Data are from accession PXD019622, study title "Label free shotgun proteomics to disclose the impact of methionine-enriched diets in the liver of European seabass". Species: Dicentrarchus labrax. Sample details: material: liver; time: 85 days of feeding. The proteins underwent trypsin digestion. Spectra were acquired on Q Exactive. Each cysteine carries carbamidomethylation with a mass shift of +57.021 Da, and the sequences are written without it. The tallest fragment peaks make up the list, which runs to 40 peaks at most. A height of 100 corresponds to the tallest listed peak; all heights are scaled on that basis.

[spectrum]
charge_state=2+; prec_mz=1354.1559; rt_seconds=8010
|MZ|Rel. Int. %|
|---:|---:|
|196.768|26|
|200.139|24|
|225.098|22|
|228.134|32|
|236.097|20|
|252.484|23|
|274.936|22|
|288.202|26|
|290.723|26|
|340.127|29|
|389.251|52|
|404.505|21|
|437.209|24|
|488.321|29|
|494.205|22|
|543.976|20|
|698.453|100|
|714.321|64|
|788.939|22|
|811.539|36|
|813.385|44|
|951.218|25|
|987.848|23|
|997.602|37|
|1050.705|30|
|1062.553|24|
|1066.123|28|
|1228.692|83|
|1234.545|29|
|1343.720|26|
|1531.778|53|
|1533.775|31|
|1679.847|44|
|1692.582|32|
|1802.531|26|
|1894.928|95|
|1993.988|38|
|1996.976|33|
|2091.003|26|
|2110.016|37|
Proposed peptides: {"NIFSHDVSEFGMDGSSGELPLVTIR": "secure, 99%"}
Mods: none | Chemical formula: C118H183N31O40S | Precursor error: +0.5 ppm | Bond coverage: 12 of 24 | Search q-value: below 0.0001
Marked peaks: a2 (200.139); int(SH) (225.098); b2 (228.134); y2 (288.202); int(SHD) (340.127); y3 (389.251); y4 (488.321); y6 (698.453); b6 (714.321); y7 (811.539); b7 (813.385); y9 (997.602); y12 (1228.692); y13 (1343.720); y15 (1531.778); y18 (1894.928); y19 (1993.988); y20-H2O (2091.003)